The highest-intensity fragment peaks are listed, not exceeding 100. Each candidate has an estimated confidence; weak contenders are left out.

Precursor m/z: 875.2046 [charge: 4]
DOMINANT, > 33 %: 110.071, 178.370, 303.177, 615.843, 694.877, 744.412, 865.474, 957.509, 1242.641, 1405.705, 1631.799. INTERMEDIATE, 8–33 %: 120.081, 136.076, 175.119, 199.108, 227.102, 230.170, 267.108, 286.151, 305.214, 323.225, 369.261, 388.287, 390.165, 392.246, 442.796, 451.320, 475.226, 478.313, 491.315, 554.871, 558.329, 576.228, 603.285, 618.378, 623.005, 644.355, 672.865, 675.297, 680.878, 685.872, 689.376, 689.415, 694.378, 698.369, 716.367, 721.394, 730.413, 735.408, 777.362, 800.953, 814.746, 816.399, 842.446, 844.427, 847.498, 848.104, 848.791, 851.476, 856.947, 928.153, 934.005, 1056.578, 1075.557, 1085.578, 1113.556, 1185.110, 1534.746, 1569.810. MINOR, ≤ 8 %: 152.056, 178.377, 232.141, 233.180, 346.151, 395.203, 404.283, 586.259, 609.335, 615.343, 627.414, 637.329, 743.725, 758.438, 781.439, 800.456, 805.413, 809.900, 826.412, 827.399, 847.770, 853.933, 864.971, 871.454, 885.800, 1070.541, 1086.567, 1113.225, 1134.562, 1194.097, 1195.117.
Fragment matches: 110.071: imm H, 120.081: imm F, 136.076: imm Y, 175.119: y1, 199.108: internal PE-CO, 227.102: internal PE, 267.108: internal EH, 286.151: y2-NH3, 303.177: y2, 305.214: intact tag, 369.261: b1++, 390.165: internal PEY, 442.796: b2++, 475.226: y4, 478.313: b3++, 558.329: b4++, 576.228: internal PEYGE, 586.259: y5-NH3, 603.285: y5, 615.843: b5++, 623.005: b11+++, 644.355: b6++, 675.297: internal PEYGEV, 685.872: b7-H2O++, 694.877: b7++, 698.369: b13+++, 716.367: y6, 735.408: b8-H2O++, 744.412: b8++, 800.953: b9++, 814.746: b16+++, 816.399: y14++, 826.412: y7-H2O, 827.399: y7-NH3, 844.427: y7, 847.770: b17+++, 848.104: b17+++ M+1, 865.474: b10++, 928.153: b19+++, 934.005: b11++, 957.509: y8, 1056.578: y9, 1134.562: y20++, 1242.641: y11, 1405.705: y12, 1534.746: y13, 1631.799: y14
Ranked matches:
  [TMTpro]-K[TMTpro]FAC[Carbamidomethyl]N[Deamidated]GTVIEHPEYGEVIQLQGDQR [very high]
Mods: a TMTpro tag on the N-terminus, a TMTpro tag on K1, carbamidomethylation on C4 and deamidation on N5; Formula: C141[13C]14H243N37[15N]4O48S; Explained intensity: 68%; Precursor neutral mass: 3496.789 Da; Order not fixed by the main ion series: G15-E16, G22-D23

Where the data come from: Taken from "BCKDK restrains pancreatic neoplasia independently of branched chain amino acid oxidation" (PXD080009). Organism: Mus musculus. Cleavage enzyme: trypsin. Instrument used: Orbitrap Fusion Lumos. Fragmentation used: HCD.